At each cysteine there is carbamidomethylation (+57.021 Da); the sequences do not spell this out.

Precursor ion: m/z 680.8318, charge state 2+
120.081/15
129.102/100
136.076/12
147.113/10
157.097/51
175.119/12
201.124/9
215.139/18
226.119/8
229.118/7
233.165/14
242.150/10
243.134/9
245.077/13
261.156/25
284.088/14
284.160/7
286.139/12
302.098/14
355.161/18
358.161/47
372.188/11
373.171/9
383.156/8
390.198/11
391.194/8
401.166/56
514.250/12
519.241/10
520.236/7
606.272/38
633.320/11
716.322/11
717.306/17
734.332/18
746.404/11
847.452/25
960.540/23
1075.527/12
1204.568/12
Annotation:
129.102 a1+
147.113 y1+
157.097 b1+
201.124 internal-DL-CO
229.118 internal-DL
242.150 internal-LQ
245.077 internal-ED
261.156 y2+
286.139 b2+
358.161 internal-EDL
372.188 y3-H2O+
373.171 a3+
383.156 b3-H2O+
390.198 y3+
401.166 b3+
514.250 b4+
519.241 y4+
606.272 y5+
716.322 y6-H2O+
717.306 y6-NH3+
734.332 y6+
1075.527 y9+
1204.568 y10+
Interpretation: [Carbamyl]-IEDLLQSEENK
Conf.: 99%
PTMs: carbamylation on the N-terminus; Formula: C56H93N15O24; Calculated mass: 1359.6518 Da; Error: -2.0 ppm; Explained intensity: 69%; Species: Homo sapiens; Observed mass: 1359.649 Da

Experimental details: The specimen is from Homo sapiens. The sample: clinical group: histologically normal; time: adult; material: monocytes; extract: basic reversed-phase peptide fractionation; method: basic reversed-phase fractionation, LTQ Orbitrap Elite; fraction: 17. The proteins had been digested by trypsin. The peptide ions were fragmented by HCD.